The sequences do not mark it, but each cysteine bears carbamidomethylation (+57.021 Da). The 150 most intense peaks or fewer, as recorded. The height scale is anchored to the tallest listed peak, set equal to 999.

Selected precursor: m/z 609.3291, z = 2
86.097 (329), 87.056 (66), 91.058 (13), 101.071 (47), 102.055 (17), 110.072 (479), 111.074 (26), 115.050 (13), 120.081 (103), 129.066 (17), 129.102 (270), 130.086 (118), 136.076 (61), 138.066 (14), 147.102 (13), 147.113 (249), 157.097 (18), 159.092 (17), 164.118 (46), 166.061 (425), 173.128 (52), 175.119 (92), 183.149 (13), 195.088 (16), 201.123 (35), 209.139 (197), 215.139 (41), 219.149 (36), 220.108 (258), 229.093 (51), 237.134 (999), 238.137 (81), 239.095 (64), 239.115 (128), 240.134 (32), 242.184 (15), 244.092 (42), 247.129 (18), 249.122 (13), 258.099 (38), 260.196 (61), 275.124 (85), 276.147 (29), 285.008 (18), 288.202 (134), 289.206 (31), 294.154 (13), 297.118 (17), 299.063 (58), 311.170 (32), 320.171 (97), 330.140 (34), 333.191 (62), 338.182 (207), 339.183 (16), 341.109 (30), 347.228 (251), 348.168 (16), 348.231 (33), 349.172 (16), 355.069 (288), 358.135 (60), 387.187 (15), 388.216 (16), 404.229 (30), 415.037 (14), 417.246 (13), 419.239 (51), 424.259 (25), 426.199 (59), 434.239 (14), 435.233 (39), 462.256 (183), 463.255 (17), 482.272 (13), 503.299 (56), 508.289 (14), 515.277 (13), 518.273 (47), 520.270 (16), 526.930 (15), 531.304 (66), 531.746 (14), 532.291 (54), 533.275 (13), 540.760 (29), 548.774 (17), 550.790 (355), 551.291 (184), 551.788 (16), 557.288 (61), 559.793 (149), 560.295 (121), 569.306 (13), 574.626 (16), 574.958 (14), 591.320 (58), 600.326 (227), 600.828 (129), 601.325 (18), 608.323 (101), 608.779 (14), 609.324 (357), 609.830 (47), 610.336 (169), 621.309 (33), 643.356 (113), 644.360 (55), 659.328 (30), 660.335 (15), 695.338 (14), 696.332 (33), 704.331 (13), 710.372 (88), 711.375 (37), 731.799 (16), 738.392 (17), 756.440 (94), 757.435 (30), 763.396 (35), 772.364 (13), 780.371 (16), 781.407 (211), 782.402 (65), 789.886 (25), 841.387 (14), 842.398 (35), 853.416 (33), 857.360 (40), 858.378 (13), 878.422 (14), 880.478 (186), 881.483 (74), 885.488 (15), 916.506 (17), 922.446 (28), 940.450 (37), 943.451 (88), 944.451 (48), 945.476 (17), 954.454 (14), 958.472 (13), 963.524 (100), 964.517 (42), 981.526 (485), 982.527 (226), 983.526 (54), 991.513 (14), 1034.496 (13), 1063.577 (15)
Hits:
#1 VHTVATFN(deam)SIK (99%)
Modifications: deamidation on N8; Elemental formula: C55H88N14O17; Cleavages seen: 9 of 10; Precursor neutral mass: 1216.644 Da
Fragment ions: 86.10 immonium L/I; 110.07 immonium H; 111.07 immonium H M+1; 120.08 immonium F; 129.10 y1-H2O; 130.09 y1-NH3; 147.11 y1; 173.13 int(TV-CO); 201.12 int(TV); 209.14 a2; 237.13 b2; 238.14 b2 M+1; 239.12 int(HT); 242.18 y2-H2O; 249.12 int(TF); 260.20 y2; 320.17 b3-H2O; 338.18 b3; 339.18 b3 M+1; 347.23 y3; 348.23 y3 M+1; 419.24 b4-H2O; 462.26 y4; 463.26 y4 M+1; 508.29 b5; 550.79 y10-H2O²⁺; 551.29 y10-H2O²⁺ M+1; 551.79 y10-H2O²⁺ M+2; 559.79 y10²⁺; 560.30 y10²⁺ M+1; 591.32 b6-H2O; 600.33 parent-H2O²⁺; 600.83 parent-H2O²⁺ M+1; 601.33 parent-H2O²⁺ M+2; 710.37 y6; 711.38 y6 M+1; 738.39 b7-H2O; 763.40 y7-H2O; 781.41 y7; 853.42 b8-H2O; 880.48 y8; 881.48 y8 M+1; 940.45 b9-H2O; 958.47 b9; 963.52 y9-H2O; 981.53 y9; 982.53 y9 M+1; 983.53 y9 M+2

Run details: The sample under study is from Homo sapiens. Frag. method: HCD.